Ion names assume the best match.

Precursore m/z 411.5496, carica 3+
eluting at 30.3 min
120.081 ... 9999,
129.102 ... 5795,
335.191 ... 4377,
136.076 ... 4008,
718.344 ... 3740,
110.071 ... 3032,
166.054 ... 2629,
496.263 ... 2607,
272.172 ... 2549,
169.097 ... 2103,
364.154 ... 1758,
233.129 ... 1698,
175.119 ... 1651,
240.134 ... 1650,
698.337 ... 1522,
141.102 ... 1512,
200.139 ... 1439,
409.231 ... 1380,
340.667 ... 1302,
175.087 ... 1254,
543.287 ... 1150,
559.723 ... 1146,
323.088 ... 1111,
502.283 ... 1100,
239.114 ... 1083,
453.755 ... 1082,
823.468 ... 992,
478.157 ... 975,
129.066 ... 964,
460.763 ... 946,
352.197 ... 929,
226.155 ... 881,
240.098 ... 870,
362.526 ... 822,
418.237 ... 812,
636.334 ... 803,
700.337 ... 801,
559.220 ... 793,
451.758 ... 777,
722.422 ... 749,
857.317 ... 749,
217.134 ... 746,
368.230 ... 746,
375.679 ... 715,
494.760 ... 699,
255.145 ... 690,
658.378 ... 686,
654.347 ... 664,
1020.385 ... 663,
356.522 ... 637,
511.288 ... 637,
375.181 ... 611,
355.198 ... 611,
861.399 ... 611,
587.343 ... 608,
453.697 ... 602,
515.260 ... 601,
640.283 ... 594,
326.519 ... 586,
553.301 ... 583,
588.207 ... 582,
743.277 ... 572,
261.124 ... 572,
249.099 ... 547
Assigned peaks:
120.081: immonium F
718.344: y6
166.054: y1
364.154: y3
240.134: internal PAA
543.287: y10++
362.526: y10+++
700.337: y6-H2O
217.134: a2
368.230: internal PAAK
494.760: y9++
654.347: y6-CH4SO
511.288: y10-CH4SO++
355.198: internal PKE
553.301: internal PKEPT
Best match: FPAAKPKEPTM[+15.9949]
P(correct): 99%
PTMs: oxidation on M11
Elemental formula: C56H89N13O16S
Calculated monoisotopic mass: 1231.6271 Da
Matched intensity: 30%
Measured neutral mass: 1231.627 Da

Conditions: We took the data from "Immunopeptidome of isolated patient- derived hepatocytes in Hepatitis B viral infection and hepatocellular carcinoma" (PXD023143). Species of origin: Homo sapiens. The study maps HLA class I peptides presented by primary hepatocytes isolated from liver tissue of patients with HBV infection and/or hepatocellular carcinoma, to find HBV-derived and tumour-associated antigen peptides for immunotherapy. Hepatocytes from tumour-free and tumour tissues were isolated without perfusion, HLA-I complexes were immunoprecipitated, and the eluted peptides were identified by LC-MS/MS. Recorded for this sample: extract: HLA-I bound peptides (immunoprecipitation). The peptides went into the measurement without being digested by a protease. The peptide ions were fragmented by HCD; the mass spectrometer was Orbitrap Fusion Lumos.